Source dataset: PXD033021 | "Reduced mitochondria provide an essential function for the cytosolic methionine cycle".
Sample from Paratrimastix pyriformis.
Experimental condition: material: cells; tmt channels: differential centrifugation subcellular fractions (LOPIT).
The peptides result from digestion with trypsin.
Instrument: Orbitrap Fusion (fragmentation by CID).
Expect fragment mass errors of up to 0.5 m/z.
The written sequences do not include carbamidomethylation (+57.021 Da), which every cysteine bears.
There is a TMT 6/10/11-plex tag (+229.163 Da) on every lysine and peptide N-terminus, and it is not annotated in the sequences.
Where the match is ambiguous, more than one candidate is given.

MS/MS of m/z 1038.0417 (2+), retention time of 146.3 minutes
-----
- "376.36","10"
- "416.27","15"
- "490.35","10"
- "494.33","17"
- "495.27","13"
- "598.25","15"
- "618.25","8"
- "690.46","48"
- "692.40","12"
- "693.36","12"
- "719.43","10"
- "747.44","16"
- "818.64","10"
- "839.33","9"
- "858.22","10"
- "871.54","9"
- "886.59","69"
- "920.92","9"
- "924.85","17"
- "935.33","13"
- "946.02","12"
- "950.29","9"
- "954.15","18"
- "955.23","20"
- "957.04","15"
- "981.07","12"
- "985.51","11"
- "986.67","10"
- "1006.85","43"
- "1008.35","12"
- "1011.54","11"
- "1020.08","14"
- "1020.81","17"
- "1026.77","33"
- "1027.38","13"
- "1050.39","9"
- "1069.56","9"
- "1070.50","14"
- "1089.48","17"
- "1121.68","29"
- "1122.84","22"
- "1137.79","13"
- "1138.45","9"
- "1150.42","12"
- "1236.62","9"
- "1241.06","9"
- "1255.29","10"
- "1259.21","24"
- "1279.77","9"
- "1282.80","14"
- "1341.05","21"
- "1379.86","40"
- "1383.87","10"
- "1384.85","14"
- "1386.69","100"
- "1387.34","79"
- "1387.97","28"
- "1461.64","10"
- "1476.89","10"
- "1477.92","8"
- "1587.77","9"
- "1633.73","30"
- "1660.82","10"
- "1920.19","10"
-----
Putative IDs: {"WFEFN[Deamidated]DSTVTEIK": 0.90}
Modifications: deamidation on N5
Precursor error: +1.1 ppm
Share of listed intensity explained: 18%
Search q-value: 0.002
Stretches of unproven order: F2-E3, S7-T8, E11-I12
Matched peaks: [(1006.85, "y7"), (1121.68, "y8"), (1122.84, "y8+i"), (416.27, "b1"), (692.40, "b3"), (719.43, "y4"), (1383.87, "y10"), (376.36, "y1"), (818.64, "y5"), (839.33, "b4"), (1138.45, "b7-18"), (1069.56, "b6"), (1236.62, "y9"), (618.25, "y3")]